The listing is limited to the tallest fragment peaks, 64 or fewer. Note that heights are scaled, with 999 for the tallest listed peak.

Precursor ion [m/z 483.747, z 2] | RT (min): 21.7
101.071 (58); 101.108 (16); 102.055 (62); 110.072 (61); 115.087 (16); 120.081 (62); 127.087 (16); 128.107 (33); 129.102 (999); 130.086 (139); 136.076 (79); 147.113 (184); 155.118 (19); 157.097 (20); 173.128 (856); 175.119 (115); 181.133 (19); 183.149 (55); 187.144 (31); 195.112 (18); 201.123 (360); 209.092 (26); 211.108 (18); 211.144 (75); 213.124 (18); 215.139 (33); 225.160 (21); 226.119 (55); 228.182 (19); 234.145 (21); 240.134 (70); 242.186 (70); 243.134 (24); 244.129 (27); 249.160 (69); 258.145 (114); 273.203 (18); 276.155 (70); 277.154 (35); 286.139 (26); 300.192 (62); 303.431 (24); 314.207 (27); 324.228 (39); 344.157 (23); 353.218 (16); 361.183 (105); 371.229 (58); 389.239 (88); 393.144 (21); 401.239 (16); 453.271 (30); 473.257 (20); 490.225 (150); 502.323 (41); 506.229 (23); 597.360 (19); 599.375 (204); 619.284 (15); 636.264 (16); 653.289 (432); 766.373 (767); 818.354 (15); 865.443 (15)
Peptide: TVIYEGER - confident
Modified residues: none | Theoretical neutral mass: 965.4818 Da | Matched intensity: 50% | Order taken from the database: G6-E7
Marked peaks:
- E immonium, 102.055
- Y immonium, 136.076
- a2, 173.128
- y1, 175.119
- b2, 201.123
- internal IY-CO, 249.160
- internal IY, 277.154
- b3, 314.207
- y3-NH3, 344.157
- y3, 361.183
- y4, 490.225
- y5-NH3, 636.264
- y5, 653.289
- y6, 766.373
- y7, 865.443

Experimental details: Proteolysis was carried out with trypsin. Acquisition was done on Q Exactive HF-X.